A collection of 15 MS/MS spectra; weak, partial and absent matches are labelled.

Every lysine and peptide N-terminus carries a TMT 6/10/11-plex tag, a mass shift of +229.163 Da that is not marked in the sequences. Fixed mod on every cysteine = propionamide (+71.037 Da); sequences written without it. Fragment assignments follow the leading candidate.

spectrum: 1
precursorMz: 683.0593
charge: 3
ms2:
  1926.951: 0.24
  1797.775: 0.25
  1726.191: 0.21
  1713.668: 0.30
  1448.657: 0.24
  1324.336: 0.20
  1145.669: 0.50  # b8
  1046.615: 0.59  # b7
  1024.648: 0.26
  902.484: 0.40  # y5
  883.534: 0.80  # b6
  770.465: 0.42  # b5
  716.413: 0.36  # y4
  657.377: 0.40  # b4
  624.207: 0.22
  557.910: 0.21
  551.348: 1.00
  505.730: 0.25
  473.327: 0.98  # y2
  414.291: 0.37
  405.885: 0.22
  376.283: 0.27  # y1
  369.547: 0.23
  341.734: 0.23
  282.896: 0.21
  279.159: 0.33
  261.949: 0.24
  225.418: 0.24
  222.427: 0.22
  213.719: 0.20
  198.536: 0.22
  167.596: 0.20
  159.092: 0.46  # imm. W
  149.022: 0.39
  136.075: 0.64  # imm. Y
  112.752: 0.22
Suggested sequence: GLQEILYVWNEPK (confidence 0.99)
Monoisotopic mass: 2046.1556 Da

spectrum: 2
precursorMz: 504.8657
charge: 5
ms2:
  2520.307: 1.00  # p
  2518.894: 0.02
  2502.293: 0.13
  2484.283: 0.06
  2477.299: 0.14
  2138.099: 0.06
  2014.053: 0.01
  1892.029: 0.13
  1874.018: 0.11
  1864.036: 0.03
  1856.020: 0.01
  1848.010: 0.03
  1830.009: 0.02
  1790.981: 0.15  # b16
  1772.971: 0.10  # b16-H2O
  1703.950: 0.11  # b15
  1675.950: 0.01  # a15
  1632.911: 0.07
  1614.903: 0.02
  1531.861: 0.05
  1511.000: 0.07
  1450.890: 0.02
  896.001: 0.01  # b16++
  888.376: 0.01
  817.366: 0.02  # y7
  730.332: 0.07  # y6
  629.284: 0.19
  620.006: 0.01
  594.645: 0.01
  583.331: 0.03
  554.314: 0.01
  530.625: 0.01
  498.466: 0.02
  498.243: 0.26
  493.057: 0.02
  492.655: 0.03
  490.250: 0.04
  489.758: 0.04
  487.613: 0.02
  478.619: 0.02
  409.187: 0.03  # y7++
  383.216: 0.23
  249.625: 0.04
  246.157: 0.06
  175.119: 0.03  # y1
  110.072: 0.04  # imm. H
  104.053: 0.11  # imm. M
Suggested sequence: SVAVAPVAVHPDSMLSEAEEPR (confidence 0.60)

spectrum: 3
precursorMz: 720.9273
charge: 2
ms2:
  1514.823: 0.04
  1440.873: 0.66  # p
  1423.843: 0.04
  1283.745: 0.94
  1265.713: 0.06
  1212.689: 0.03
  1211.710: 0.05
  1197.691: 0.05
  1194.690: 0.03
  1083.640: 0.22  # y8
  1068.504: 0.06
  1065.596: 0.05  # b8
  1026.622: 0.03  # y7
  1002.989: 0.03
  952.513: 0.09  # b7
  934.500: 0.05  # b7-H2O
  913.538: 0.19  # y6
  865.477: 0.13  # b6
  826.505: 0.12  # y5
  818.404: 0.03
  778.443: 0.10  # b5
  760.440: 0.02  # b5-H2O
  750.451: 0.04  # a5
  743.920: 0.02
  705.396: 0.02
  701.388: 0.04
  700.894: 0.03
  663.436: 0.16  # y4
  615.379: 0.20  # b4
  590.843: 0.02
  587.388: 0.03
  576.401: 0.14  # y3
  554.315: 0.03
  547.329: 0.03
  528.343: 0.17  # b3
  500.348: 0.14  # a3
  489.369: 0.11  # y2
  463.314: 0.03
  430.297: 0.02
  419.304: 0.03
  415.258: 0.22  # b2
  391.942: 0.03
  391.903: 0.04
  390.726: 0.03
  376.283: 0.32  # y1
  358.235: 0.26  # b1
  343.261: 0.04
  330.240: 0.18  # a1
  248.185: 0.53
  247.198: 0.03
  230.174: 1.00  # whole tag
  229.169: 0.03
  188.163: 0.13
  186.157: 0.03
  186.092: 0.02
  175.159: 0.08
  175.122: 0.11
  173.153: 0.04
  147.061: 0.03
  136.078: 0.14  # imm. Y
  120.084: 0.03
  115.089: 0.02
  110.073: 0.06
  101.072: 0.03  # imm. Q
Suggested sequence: QGLSYSSLK (confidence 0.99)
Monoisotopic mass: 1439.8390 Da

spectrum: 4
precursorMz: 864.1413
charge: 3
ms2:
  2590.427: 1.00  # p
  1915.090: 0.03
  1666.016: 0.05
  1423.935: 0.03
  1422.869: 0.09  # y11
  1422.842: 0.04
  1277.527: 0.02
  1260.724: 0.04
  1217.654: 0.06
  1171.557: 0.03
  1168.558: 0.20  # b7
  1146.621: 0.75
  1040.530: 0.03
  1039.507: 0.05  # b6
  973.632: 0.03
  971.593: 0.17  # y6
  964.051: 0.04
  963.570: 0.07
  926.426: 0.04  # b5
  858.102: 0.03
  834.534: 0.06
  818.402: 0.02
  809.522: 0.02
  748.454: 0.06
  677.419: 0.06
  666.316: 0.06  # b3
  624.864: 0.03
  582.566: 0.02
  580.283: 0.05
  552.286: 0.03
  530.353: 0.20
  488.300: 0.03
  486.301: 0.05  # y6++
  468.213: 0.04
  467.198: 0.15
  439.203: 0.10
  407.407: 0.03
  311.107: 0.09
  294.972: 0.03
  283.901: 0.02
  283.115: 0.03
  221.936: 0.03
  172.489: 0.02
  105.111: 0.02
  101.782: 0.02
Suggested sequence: DCFPYLEPLGAIPDVQKR (confidence 0.90)
Monoisotopic mass: 2589.4031 Da

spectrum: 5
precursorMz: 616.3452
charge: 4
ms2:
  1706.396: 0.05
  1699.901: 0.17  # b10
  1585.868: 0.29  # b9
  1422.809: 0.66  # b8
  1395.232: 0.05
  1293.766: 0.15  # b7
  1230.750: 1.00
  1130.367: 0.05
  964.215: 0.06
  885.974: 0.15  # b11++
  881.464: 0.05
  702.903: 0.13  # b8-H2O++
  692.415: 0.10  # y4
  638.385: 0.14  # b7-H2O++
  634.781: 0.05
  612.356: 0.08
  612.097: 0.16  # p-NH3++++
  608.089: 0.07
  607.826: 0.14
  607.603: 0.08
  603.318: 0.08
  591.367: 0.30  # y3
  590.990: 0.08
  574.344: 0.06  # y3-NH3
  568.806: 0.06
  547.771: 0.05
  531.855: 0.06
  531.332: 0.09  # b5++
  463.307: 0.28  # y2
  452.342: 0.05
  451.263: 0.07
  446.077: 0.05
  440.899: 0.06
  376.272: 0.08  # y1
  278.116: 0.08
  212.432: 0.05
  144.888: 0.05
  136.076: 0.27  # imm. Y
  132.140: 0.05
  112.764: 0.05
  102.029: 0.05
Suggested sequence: KFVEVMTEYNATQSK (confidence 0.99)
Monoisotopic mass: 2461.3495 Da

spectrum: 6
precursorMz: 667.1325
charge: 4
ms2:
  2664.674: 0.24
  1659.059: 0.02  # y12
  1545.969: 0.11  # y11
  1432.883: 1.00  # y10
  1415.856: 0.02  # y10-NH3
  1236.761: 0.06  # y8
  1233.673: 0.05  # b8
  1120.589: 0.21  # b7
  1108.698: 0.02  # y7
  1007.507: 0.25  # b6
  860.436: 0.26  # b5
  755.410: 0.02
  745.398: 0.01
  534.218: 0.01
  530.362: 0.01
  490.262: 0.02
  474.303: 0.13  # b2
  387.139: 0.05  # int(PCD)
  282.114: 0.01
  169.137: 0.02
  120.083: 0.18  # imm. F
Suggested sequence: MIPCDFLIPVQTQHPIRK (confidence 0.90)
Monoisotopic mass: 2664.5014 Da

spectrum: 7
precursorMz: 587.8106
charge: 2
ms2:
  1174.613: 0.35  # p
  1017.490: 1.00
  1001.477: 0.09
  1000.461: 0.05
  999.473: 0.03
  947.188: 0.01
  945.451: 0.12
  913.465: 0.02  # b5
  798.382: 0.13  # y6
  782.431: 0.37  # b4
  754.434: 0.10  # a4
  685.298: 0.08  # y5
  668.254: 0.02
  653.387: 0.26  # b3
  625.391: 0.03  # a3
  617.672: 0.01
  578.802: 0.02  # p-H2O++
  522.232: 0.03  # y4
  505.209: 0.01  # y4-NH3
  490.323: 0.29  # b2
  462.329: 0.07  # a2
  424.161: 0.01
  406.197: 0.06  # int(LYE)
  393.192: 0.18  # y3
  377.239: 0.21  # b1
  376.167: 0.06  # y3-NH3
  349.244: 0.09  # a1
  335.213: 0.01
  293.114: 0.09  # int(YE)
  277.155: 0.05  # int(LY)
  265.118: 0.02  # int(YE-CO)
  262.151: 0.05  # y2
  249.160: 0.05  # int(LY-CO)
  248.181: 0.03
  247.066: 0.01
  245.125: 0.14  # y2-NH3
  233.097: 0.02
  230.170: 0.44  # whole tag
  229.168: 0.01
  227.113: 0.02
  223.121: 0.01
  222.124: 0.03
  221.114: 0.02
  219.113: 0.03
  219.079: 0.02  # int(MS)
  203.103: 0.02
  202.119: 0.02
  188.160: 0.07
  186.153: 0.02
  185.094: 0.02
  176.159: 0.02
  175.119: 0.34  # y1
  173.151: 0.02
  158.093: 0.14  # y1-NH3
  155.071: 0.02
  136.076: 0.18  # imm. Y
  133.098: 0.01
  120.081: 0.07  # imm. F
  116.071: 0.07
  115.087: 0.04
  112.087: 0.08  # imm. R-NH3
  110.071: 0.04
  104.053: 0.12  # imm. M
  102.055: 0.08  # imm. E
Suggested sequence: FLYEMSR (confidence 0.99)
Monoisotopic mass: 1173.6055 Da

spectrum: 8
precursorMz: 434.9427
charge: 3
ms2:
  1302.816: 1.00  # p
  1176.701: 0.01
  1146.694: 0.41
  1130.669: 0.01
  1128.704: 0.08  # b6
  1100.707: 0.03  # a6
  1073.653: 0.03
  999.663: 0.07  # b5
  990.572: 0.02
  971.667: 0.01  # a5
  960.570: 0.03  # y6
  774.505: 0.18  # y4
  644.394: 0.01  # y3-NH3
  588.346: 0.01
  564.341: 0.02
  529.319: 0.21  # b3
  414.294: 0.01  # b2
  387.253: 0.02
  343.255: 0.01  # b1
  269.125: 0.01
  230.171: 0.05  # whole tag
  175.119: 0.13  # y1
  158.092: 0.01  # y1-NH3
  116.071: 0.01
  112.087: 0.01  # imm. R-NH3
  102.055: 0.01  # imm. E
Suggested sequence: IADLKER (confidence 0.99)
Monoisotopic mass: 1301.8073 Da

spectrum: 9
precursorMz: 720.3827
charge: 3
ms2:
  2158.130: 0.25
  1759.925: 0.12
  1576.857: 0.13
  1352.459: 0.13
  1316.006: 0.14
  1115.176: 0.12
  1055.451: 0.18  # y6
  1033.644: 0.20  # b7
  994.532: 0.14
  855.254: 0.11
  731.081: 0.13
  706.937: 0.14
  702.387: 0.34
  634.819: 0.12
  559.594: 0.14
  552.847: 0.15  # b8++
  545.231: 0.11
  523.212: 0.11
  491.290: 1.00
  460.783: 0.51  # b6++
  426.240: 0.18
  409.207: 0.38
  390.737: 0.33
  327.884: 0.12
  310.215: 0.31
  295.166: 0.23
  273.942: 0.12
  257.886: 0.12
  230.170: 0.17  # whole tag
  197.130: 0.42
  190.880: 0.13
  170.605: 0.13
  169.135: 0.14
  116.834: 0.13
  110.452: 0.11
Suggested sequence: QVVHLNLAEDCM[Oxidation]NK (confidence 0.60)

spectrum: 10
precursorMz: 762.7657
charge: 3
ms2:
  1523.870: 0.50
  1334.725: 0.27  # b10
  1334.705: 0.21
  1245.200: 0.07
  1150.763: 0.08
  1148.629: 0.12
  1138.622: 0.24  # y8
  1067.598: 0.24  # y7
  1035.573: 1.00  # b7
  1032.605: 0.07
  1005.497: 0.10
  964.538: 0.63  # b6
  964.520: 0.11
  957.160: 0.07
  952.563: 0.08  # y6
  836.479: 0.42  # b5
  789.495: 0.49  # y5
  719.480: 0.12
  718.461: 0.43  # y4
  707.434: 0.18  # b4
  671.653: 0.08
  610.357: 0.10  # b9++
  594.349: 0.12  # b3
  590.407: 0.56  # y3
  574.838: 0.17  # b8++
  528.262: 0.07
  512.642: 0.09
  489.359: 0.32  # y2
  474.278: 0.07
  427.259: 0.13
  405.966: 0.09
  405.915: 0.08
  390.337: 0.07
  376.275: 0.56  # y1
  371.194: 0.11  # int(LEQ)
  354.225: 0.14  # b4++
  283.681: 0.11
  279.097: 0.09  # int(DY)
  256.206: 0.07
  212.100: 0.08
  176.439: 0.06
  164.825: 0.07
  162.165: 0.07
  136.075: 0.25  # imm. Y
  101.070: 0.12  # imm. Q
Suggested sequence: HQVLEQALADYAQTIK (confidence 0.99)
Monoisotopic mass: 2285.2785 Da

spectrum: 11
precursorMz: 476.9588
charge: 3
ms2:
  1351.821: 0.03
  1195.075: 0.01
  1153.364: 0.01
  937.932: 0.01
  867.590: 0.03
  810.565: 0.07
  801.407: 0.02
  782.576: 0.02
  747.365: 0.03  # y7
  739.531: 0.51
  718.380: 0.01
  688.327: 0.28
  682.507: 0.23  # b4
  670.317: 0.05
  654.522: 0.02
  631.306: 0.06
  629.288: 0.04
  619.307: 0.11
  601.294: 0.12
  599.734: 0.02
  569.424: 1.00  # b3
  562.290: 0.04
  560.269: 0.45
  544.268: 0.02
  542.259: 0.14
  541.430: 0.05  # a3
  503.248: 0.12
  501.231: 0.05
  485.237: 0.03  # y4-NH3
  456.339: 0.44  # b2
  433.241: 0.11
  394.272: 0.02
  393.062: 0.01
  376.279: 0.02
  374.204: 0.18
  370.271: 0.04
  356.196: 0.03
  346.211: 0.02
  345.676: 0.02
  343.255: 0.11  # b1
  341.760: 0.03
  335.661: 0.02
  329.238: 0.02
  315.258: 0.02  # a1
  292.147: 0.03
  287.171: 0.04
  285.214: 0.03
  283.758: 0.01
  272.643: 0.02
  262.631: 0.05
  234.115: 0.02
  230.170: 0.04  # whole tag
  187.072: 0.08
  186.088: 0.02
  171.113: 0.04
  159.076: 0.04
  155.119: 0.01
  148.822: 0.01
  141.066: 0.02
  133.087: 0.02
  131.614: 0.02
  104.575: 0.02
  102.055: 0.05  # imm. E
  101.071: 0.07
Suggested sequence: LLLLASSPTER (confidence 0.90)
Monoisotopic mass: 1427.8551 Da

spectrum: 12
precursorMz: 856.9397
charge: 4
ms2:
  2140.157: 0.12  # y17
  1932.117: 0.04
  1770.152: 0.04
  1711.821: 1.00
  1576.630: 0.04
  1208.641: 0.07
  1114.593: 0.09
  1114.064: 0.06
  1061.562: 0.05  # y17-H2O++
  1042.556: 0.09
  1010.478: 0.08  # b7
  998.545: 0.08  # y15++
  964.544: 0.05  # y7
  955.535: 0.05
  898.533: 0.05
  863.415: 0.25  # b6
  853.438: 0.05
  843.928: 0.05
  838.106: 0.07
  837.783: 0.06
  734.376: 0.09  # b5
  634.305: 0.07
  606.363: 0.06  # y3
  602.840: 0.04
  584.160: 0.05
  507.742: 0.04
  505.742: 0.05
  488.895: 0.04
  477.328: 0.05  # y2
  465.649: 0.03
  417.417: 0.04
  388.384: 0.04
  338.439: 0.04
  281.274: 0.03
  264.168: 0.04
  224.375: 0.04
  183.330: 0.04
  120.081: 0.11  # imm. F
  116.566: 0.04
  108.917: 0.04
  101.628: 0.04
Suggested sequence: SCSGVEFSTSGSSNTDTGKVSGTLETK (confidence 0.90)
Monoisotopic mass: 3423.7284 Da

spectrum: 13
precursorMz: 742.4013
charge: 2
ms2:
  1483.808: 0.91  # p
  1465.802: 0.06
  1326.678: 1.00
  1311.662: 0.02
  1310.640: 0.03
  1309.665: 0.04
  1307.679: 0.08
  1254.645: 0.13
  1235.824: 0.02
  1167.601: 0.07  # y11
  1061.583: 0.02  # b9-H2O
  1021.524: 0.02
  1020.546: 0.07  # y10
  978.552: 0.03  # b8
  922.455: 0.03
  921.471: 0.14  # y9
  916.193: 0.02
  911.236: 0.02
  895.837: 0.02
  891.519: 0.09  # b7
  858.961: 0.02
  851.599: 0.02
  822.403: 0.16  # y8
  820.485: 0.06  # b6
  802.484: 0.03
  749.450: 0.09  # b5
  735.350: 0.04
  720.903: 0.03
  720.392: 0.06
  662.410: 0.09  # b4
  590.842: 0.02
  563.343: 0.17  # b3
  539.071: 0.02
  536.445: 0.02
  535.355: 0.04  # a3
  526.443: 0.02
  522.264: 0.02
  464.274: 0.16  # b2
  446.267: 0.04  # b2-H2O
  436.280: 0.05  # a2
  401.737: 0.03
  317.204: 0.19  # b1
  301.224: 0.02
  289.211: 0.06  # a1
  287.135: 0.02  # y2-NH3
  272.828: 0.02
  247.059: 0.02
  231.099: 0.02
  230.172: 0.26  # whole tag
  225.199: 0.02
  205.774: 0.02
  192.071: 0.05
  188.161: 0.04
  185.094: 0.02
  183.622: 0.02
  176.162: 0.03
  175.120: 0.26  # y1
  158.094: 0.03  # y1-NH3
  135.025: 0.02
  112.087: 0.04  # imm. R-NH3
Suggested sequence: SFVVSAASTTER (confidence 0.99)
Monoisotopic mass: 1482.7881 Da

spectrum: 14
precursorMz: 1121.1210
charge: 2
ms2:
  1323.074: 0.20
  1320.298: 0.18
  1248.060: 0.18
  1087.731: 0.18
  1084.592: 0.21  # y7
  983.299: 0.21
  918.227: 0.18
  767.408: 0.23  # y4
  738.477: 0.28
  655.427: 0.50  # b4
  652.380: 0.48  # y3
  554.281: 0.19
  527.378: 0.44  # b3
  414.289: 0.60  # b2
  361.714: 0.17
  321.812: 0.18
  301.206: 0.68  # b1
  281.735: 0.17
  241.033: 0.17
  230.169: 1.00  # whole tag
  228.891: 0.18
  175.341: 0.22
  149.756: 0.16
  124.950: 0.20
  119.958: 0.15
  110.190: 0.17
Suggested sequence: ALLQM[Oxidation]VQQFAVDFEK (confidence 0.99)
Monoisotopic mass: 2240.2281 Da

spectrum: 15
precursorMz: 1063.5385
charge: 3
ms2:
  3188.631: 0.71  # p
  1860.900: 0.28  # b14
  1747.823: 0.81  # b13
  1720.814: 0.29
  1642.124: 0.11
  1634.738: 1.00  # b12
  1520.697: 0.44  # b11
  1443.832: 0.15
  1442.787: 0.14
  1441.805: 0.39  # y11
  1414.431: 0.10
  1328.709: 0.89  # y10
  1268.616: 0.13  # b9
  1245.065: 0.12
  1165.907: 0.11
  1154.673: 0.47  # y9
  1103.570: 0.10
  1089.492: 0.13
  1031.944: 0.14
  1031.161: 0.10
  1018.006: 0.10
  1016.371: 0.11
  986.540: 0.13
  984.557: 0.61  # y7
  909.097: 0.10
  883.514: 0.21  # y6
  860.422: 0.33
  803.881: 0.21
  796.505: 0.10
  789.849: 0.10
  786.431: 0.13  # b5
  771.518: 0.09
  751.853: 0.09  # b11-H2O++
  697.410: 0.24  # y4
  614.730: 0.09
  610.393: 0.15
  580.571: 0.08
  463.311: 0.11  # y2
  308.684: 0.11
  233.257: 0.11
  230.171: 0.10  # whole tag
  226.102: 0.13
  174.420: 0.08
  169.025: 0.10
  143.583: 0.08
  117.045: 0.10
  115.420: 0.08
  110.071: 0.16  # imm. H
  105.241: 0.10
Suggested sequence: ADQELMTYSHDNIICGITSVSFSK (confidence 0.90)
Monoisotopic mass: 3187.5935 Da

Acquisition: Organism(s): Mus musculus. The protease here was trypsin. MS/MS acquired on LTQ Orbitrap Velos. Where isotope peaks gave a fragment's charge, it was converted to its singly charged m/z.